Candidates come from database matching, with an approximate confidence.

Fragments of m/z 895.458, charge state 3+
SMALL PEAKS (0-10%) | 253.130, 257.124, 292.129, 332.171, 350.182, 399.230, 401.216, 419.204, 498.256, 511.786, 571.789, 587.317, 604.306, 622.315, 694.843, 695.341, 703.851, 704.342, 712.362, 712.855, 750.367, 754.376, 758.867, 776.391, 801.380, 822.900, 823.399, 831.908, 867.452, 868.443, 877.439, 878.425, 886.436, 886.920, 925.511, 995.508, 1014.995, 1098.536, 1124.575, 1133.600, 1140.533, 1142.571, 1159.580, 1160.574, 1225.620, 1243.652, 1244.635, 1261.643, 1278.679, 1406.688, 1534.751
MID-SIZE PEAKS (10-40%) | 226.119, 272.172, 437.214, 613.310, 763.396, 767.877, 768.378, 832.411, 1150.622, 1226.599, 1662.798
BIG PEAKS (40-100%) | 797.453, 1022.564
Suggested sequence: (+42.01)-LGHSPPHVQFTYQQPQPLSVEPR
Assignment confidence: favoured, 80%
Neutral mass: 2683.352 Da
Annotation: 226.119 int QP, 257.124 int QQ, 272.172 y2, 292.129 int YQ, 332.171 b3-H2O, 350.182 b3, 399.230 y7^2, 401.216 y3, 419.204 b4-H2O, 437.214 b4, 498.256 b9^2, 511.786 y9^2, 571.789 b10^2, 587.317 y5, 613.310 b6-H2O, 622.315 b11^2, 694.843 b12-H2O^2, 695.341 b12-NH3^2, 703.851 b12^2, 712.362 y12-H2O^2, 712.855 y12-NH3^2, 750.367 b7-H2O, 758.867 b13-H2O^2, 763.396 y13-NH3^2, 767.877 b13^2, 768.378 b7, 797.453 y7, 822.900 b14-H2O^2, 823.399 b14-NH3^2, 831.908 b14^2, 832.411 b14^2 13C, 867.452 b8, 925.511 y8, 995.508 b9, 1022.564 y9, 1124.575 y19^2, 1133.600 y10-NH3, 1142.571 b10, 1150.622 y10, 1159.580 y20-NH3^2, 1225.620 b11-H2O, 1226.599 b11-NH3, 1261.643 y11-NH3, 1278.679 y11, 1406.688 b12, 1534.751 b13, 1662.798 b14

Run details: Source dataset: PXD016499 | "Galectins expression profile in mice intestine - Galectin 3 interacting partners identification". The sample was prepared from Mus musculus. Sample details: strain: C57BL/6; material: jejunum enterocytes. Protein cleavage by trypsin. Fragmentation used: HCD.